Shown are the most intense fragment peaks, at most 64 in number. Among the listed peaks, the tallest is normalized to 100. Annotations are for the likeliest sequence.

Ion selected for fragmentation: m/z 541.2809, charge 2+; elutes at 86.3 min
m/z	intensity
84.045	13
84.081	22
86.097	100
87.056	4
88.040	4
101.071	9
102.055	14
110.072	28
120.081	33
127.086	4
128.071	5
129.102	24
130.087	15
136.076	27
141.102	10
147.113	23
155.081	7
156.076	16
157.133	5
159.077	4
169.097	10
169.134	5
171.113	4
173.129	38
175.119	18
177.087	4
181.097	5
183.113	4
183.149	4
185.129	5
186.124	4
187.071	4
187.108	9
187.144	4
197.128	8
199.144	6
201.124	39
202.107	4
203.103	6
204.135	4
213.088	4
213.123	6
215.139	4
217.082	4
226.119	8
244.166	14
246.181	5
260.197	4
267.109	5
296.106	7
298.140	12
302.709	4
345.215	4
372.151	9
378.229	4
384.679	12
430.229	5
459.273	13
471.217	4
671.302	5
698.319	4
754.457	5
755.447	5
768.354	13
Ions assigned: E-H2O immonium at 84.045; L/I immonium at 86.097; E immonium at 102.055; H immonium at 110.072; y1 at 156.076; a2 at 173.129; b2-H2O at 183.113; b2 at 201.124; y2-H2O at 267.109; PAE internal at 298.140; y3 at 372.151; y7²⁺ at 384.679; y4 at 471.217; y6 at 671.302; y7 at 768.354
Candidate sequences:
#1 SLIPAEVSEH, probability 99%
Mods: none
Molecular formula: C47H76N12O17
Precursor mass error: +1.9 ppm
Bonds covered: 6 of 9
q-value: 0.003
Species: Caenorhabditis elegans
Measured neutral mass: 1080.547 Da
Residues whose order the peaks leave open: S1-L2, A5-E6, S8-E9

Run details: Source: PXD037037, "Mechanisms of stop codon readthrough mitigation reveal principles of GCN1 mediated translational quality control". Organisms in this study: Caenorhabditis elegans and Homo sapiens. Proteolysis: trypsin. Mass spectrometer: Q Exactive HF. Fragmentation method: HCD.